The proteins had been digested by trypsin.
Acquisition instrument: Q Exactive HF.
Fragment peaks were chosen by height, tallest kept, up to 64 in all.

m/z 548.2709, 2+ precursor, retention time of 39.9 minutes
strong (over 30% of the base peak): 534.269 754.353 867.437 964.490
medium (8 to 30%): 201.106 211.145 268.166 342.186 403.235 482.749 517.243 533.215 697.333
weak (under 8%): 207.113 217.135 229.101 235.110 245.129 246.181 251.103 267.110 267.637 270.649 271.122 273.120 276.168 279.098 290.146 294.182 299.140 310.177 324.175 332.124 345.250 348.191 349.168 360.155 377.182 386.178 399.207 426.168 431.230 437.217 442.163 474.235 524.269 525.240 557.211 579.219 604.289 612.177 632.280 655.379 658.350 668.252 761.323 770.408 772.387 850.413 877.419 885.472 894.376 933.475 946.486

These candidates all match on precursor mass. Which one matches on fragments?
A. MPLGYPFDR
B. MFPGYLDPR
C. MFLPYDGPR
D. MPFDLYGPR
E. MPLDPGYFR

A, that is, MPLGYPFDR.

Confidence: 99%
What each peak is: 290.15 y2, 437.22 y3, 534.27 y4, 267.64 y4++, 697.33 y5, 349.17 y5++, 754.35 y6, 867.44 y7, 964.49 y8, 482.75 y8++, 229.10 b2, 342.19 b3, 399.21 b4, 273.12 y2-NH3, 517.24 y4-NH3, 850.41 y7-NH3, 946.49 y8-H2O, 474.24 y8-NH3++, 324.18 b3-H2O, 201.11 a2, 211.15 PL internal, 217.14 PF-CO internal, 245.13 PF internal, 268.17 PLG internal, 360.16 PFD internal, 431.23 PLGY internal